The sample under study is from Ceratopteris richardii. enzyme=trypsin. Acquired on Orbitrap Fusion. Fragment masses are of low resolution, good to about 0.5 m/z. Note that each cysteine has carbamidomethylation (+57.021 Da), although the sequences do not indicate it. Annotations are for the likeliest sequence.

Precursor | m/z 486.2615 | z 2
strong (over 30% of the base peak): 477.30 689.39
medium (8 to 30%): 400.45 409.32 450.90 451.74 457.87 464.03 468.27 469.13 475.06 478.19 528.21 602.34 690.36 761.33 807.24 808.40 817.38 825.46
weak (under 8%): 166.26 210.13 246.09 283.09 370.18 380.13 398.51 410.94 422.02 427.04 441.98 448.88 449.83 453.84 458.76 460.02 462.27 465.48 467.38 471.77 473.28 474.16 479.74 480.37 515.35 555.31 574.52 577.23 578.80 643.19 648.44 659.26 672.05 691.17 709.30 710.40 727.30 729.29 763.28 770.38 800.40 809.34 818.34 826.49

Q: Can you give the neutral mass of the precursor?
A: The expression (m/z − 1.00728) × 2 evaluates to 970.508 Da.

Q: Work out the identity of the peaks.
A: 246.09 (y2), 473.28 (y4), 602.34 (y5), 689.39 (y6), 817.38 (y7), 409.32 (y7++), 457.87 (y8++), 283.09 (b3), 370.18 (b4), 825.46 (b8), 800.40 (y7-NH3), 400.45 (y7-H2O++), 709.30 (b7-NH3), 808.40 (b8-NH3), 477.30 (parent-H2O++), 690.36 (y6 13C), 809.34 (b8-NH3 13C), 818.34 (y7 13C), 826.49 (b8 13C)

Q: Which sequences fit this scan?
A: GPQSENLVK
Confidence: very strong
Other possibilities: none found